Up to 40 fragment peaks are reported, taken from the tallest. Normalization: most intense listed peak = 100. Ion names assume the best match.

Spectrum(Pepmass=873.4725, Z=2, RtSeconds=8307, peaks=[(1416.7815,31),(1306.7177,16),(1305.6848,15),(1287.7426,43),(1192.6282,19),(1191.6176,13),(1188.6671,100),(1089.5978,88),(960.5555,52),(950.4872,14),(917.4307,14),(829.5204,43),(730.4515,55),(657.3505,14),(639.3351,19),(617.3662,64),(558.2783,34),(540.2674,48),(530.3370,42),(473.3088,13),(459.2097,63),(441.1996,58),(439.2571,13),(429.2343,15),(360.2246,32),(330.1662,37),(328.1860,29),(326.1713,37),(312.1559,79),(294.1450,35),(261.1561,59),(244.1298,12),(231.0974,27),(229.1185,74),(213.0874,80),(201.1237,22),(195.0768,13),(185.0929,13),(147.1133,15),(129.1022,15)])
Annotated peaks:
y1 +K: 147.1133
y2 +N: 261.1561
y3 +V: 360.2246
y4 +L: 473.3088
y5 +G: 530.3370
y6 +S: 617.3662
y7 +L: 730.4515
y8 +V: 829.5204
y9 +M: 960.5555
y10 +E: 1089.5978
y11 +V: 1188.6671
y12 +V: 1287.7426
y13 +E: 1416.7815
b2 +ET: 231.0974
b3 +V: 330.1662
b4 +E: 459.2097
b5 +V: 558.2783
b6 +V: 657.3505
b8 +EM: 917.4307
y1-18: 129.1022
y2-17: 244.1298
b2-18: 213.0874
b3-18: 312.1559
b4-18: 441.1996
b5-18: 540.2674
b6-18: 639.3351
internal-TV: 201.1237
internal-VE: 229.1185
internal-VEV: 328.1860
internal-TVEV: 429.2343
Putative peptide: ETVEVVEMVLSGLVNK, probability 0.99
Chemical formula: C76H132N18O26S | Mass error: +1.4 ppm | Share of listed intensity explained: 87% | Source protein: Acetylglutamate kinase (argB, A1B0E7) | Neutral mass: 1744.930 Da | Residues whose order the peaks leave open: E1-T2

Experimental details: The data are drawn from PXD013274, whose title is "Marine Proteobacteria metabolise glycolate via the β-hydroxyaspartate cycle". The biological source of the sample is Paracoccus denitrificans PD1222. Mid-exponential cells in minimal medium with succinate or glycolate; SDS lysis with heat and sonication, TCEP reduction, iodoacetamide alkylation, SP3 cleanup, trypsin digestion, C18 desalting; LC-MS/MS on Q Exactive. The sample: strain: PD1222; material: cells; time: mid-exponential phase; extract: SDS lysate, tryptic peptides (SP3). The digesting enzyme was trypsin. Acquired on Q Exactive.